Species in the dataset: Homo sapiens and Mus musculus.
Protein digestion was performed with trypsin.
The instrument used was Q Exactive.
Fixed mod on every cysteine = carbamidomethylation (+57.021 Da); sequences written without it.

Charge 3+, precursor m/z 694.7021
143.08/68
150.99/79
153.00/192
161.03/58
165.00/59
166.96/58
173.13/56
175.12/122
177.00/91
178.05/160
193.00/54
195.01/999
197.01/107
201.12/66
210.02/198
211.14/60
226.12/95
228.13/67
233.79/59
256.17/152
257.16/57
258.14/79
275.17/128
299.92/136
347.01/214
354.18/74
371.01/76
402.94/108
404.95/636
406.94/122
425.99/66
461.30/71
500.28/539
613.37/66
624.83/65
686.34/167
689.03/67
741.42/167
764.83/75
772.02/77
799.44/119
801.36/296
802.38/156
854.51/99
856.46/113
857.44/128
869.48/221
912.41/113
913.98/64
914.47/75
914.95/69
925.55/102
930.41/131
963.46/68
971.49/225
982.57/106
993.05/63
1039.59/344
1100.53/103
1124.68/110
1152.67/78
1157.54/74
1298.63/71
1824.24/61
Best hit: AALLSRELAGGLEDGEPQQK [firm]
Modified residues: none
Theoretical neutral mass: 2081.0753 Da
Matched intensity: 35%
Bond coverage: 12 of 19
Species: Homo sapiens
Order not shown by the fragments: L4-E7, G15-E16, P17-Q18, Q19-K20
Identified fragments: b2 143.08; internal GGL 228.13; b3 256.17; y2-H2O 257.16; y2-NH3 258.14; y2 275.17; internal PQQ 354.18; y4 500.28; y6 686.34; b7 741.42; y7 801.36; b8 854.51; y8-H2O 912.41; b9 925.55; y8 930.41; b10 982.57; b11 1039.59; y10 1100.53; a12 1124.68; b12 1152.67; y11 1157.54